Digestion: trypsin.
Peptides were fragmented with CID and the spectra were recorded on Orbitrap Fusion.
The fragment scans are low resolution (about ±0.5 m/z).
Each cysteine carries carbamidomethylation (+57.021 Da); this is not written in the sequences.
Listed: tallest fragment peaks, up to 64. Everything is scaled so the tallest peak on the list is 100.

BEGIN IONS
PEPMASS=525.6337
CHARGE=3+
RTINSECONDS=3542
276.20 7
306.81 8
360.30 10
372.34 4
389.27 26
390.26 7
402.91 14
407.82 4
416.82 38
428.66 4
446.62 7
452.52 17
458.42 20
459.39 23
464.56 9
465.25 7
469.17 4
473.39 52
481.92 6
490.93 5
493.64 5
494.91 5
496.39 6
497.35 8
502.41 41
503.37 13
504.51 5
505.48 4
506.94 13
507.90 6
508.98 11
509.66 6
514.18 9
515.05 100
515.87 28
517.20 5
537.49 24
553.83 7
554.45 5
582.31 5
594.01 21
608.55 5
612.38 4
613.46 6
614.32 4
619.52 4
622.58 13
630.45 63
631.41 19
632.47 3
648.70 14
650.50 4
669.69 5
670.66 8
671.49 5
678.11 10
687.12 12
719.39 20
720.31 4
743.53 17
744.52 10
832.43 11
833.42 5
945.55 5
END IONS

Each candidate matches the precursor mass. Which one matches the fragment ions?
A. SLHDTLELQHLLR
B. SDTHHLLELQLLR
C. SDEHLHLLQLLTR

C fits best.

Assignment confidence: very strong
Assignments: {"276.20": "y2", "360.30": "b6++", "389.27": "y3", "390.26": "y3 M+1", "416.82": "b7++", "458.42": "y11+++", "469.17": "b4", "473.39": "b8++", "497.35": "y8++", "502.41": "y4", "503.37": "y4 M+1", "537.49": "b9++", "553.83": "y9++", "582.31": "b5", "594.01": "b10++", "612.38": "y5-H2O", "622.58": "y10++", "630.45": "y5", "631.41": "y5 M+1", "650.50": "b11++", "678.11": "y11-H2O++", "687.12": "y11++", "719.39": "b6", "720.31": "b6 M+1", "743.53": "y6", "832.43": "b7", "833.42": "b7 M+1", "945.55": "b8"}